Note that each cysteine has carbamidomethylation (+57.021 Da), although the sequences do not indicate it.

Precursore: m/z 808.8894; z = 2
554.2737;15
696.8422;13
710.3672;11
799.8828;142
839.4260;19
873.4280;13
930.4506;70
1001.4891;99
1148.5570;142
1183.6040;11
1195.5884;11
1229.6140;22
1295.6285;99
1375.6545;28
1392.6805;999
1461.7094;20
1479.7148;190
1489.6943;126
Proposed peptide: HSPFFAGYRPQFY 0.99
Chemical formula: C80H101N19O18; Calculated mass: 1615.7572 Da; Precursor mass error: +4.4 ppm; Measured neutral mass: 1615.764 Da; Termini: one end was not made by the enzyme
Assignments:
m/z 696.8422: y11(2+)
m/z 710.3672: y5
m/z 799.8828: precursor-18(2+)
m/z 873.4280: y6
m/z 930.4506: y7
m/z 1001.4891: y8
m/z 1148.5570: y9
m/z 1295.6285: y10
m/z 1375.6545: y11-17
m/z 1392.6805: y11
m/z 1461.7094: y12-18
m/z 1479.7148: y12

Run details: This one is from Arabidopsis thaliana. Recorded for this sample: strain: Col-0; time: 2.5 weeks growth; medium: soil, 16 hour photoperiod. Proteolysis: trypsin. The data come from Q Exactive.